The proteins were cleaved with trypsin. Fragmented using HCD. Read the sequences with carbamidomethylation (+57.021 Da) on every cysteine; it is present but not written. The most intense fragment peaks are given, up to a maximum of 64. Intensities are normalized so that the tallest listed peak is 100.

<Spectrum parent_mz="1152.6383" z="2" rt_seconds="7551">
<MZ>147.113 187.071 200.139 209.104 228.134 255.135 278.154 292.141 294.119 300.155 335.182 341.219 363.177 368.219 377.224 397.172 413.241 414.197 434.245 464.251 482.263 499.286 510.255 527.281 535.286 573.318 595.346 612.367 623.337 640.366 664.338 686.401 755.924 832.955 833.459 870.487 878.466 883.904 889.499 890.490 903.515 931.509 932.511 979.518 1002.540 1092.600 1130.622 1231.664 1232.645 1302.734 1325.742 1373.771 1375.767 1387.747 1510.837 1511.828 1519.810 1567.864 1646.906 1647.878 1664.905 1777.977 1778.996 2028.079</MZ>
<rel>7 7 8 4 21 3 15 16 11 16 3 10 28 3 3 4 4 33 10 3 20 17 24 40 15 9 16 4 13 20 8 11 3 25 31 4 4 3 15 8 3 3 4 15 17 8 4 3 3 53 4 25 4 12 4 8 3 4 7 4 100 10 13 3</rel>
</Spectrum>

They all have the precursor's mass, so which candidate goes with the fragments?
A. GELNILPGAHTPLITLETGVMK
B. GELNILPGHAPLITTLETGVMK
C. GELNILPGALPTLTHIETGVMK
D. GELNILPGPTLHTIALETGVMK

B, i.e. GELNILPGHAPLITTLETGVMK. The b and y ions that match come to 21 for A, 26 for B, 18 for C and 18 for D.

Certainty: secure
Identified fragments:
147.113: y1
278.154: y2
377.224: y3
434.245: y4
535.286: y5
664.338: y6
878.466: y8
979.518: y9
1092.600: y10
1302.734: y12
1373.771: y13
1510.837: y14
755.924: y14^2+
1567.864: y15
1664.905: y16
832.955: y16^2+
1777.977: y17
889.499: y17^2+
187.071: b2
300.155: b3
414.197: b4
527.281: b5
640.366: b6
931.509: b9
1002.540: b10
1325.742: b13
1646.906: y16-H2O
1647.878: y16-NH3
397.172: b4-NH3
510.255: b5-NH3
623.337: b6-NH3
499.286: a5
200.139: internal LN-CO
209.104: internal HA
228.134: internal LN
292.141: internal PGH
341.219: internal LNI
363.177: internal PGHA
573.318: internal PGHAPL
833.459: y16^2+ isotope